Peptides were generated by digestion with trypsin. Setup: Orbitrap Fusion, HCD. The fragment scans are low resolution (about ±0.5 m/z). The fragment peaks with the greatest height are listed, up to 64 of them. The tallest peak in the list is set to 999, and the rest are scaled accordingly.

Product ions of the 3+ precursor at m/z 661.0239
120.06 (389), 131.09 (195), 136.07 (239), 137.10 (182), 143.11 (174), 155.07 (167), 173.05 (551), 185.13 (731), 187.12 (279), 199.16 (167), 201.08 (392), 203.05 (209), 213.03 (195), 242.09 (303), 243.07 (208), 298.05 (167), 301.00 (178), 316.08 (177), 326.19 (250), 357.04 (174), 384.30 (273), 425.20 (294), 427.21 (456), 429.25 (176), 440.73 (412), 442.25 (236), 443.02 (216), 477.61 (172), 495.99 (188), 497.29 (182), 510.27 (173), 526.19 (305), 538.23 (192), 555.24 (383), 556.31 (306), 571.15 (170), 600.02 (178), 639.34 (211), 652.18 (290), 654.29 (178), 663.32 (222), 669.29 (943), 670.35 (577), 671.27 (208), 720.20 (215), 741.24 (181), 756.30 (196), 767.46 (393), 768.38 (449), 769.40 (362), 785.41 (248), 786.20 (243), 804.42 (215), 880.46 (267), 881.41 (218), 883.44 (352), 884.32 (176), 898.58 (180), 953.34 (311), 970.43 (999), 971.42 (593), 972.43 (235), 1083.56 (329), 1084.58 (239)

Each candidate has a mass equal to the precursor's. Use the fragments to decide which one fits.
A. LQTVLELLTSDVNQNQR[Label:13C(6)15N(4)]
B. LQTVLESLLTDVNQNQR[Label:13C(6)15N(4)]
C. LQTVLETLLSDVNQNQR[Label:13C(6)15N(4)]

C
b and y ions matched: 10 for A, 10 for B and 13 for C.

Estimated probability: 0.99
What each peak is:
y8+: 970.43
y5+: 669.29
y1+: 185.13
y8+ isotope: 971.42
y3+: 427.21
y6+: 768.38
b8-H2O++: 440.73
y4+: 555.24
y7+: 883.44
y9+: 1083.56
b2+: 242.09
b4-NH3+: 425.20
b8-H2O+: 880.46
b3-NH3+: 326.19
b7+: 785.41
y9+ isotope: 1084.58
b4+: 442.25
y4-NH3+ or b5-NH3+: 538.23
b9-H2O++: 497.29
b8+: 898.58
y7+ isotope: 884.32